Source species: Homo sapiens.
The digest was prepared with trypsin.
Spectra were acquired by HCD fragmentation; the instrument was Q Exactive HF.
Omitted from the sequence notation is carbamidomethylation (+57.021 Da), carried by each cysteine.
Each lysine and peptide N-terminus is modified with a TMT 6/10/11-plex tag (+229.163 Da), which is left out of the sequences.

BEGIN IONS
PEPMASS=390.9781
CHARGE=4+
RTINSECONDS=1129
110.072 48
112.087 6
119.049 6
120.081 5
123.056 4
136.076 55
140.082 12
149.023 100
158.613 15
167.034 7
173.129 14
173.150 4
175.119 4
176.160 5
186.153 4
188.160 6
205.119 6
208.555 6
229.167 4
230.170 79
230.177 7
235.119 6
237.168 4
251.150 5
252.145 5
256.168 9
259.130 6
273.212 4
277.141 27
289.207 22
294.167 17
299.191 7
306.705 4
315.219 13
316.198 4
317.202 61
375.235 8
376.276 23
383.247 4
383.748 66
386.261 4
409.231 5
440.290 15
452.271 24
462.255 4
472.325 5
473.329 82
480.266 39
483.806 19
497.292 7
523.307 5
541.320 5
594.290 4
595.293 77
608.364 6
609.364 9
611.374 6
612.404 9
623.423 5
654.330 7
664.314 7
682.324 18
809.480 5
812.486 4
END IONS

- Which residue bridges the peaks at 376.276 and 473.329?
  With a residue mass of 97.053, proline (P) matches the gap of 97.053.

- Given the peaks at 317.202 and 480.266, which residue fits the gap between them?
  The interval measures 163.064 and matches tyrosine (Y), residue mass 163.063.

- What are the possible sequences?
  SYDSLHRPK, probability 99%

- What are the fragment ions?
  376.276  y_1
473.329  y_2
237.168  y_2++
315.219  y_3++
383.748  y_4++
256.168  y_4+++
440.290  y_5++
483.806  y_6++
541.320  y_7++
317.202  b_1
480.266  b_2
595.293  b_3
682.324  b_4
612.404  y_3-NH3
306.705  y_3-NH3++
375.235  y_4-NH3++
462.255  b_2-H2O
664.314  b_4-H2O
289.207  a_1
452.271  a_2
654.330  a_4
251.150  int(LH)
294.167  int(HR)
110.072  imm. H
112.087  imm. R-NH3
136.076  imm. Y
230.170  tag ion